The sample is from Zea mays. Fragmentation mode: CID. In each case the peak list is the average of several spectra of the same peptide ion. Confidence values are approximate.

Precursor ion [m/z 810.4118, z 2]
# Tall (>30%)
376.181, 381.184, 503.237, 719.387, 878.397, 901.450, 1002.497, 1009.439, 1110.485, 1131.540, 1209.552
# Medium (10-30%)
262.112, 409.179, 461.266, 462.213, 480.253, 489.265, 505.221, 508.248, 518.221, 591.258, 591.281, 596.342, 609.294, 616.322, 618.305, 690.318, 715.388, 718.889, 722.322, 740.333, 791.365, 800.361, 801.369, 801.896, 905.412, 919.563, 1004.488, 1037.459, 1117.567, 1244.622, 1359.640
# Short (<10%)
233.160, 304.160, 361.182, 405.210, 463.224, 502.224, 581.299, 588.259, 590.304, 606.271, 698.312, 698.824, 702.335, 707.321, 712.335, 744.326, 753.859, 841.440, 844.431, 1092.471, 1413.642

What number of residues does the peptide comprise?
Its length is 15 residues.

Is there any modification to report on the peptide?
No modification to report.

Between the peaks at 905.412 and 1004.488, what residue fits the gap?
Peak-to-peak difference 99.076; matches valine (V), residue mass 99.068.

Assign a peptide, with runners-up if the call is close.
IFDIETGEVLPDGSK (secure)

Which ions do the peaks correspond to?
- a2, 233.160
- b3, 376.181
- a4, 461.266
- b4, 489.265
- y5, 503.237
- int. FDIE, 505.221
- a5, 590.304
- y6, 616.322
- b5, 618.305
- y7, 715.388
- y14^2+, 753.859
- precursor-NH3^2+, 801.896
- y8, 844.431
- y9, 901.450
- b8, 905.412
- y10, 1002.497
- b9, 1004.488
- b10, 1117.567
- y11, 1131.540
- y12, 1244.622
- y13, 1359.640

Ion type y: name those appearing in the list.
y5, y6, y7, y8, y9, y10, y11, y12, y13 and y14.

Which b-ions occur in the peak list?
b3, b4, b5, b8, b9 and b10.

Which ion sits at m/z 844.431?
Identity of m/z 844.431: y8 - the last 8 residues (EVLPDGSK), charge 1+.